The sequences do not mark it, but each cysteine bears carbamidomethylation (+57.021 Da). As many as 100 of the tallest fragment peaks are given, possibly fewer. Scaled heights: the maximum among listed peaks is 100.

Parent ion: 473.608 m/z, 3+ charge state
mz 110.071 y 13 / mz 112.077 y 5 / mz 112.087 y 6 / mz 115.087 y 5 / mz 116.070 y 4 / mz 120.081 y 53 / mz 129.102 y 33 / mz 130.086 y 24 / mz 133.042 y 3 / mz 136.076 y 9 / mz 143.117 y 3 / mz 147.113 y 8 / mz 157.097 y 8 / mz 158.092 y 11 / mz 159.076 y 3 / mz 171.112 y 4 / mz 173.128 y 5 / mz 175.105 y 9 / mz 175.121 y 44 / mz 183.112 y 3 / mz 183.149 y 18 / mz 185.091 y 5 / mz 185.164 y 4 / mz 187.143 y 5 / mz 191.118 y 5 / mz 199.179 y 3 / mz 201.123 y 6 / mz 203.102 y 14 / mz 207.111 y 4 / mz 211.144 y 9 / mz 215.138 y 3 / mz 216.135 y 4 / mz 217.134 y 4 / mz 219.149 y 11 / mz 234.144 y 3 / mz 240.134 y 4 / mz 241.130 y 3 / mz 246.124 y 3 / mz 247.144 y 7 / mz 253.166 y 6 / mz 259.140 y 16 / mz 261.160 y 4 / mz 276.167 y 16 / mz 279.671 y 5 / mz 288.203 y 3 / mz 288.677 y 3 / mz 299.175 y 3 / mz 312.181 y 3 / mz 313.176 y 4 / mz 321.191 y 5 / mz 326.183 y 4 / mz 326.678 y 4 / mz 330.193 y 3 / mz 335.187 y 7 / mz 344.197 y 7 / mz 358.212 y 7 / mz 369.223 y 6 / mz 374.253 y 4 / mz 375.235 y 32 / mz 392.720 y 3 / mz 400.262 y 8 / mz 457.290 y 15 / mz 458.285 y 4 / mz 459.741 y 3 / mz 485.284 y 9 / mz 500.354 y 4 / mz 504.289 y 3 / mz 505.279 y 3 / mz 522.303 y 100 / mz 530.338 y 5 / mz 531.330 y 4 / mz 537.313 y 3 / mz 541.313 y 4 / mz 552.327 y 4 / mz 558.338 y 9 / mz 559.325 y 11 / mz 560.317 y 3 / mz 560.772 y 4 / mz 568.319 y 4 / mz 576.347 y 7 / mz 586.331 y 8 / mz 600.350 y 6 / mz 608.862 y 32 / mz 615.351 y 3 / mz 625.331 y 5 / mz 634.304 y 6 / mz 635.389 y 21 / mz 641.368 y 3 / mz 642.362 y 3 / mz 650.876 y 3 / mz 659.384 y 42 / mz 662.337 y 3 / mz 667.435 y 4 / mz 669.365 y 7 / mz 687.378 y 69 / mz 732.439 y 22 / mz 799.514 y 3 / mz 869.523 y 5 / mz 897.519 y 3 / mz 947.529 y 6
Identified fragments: y1 +R = 175.121 | y2 +T = 276.167 | y3 +V = 375.235 | y4 +F = 522.303 | y5 +L = 635.389 | y6 +P = 732.439 | y8 +SQ = 947.529 | y9++ +R = 552.327 | y10++ +I = 608.862 | y11++ +T = 659.384 | b2 +TT = 203.102 | b5 +IRS = 559.325 | b6 +Q = 687.378 | b6++ = 344.197 | b7++ +P = 392.720 | b8 +L = 897.519 | y1-NH3 = 158.092 | y2-NH3 = 259.140 | y3-NH3 = 358.212 | y4-H2O = 504.289 | y4-NH3 = 505.279 | y10-NH3++ = 600.350 | y11-NH3++ = 650.876 | b2-H2O = 185.091 | b5-H2O = 541.313 | b6-H2O = 669.365 | b6-H2O++ = 335.187 | a2 = 175.105 | a8 = 869.523 | int. VT-CO = 173.128 | int. VT-H2O = 183.112 | int. PL-CO = 183.149 | int. TI-CO = 187.143 | int. VT = 201.123 | int. PL = 211.144 | int. TI = 215.138 | int. FV-CO = 219.149 | int. FV = 247.144 | int. LF = 261.160 | int. IRSQ = 485.284 | imm R-NH3 = 112.087 | imm F = 120.081
Candidates, best first:
1. TTIRSQPLFVTR (99%)
Mods: none
Theoretical neutral mass: 1417.8041 Da
Measured neutral mass: 1417.802 Da
Residues whose order the peaks leave open: none

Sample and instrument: The sample: run type: standard. Which fragmentation method? HCD. Material: synthetic peptides.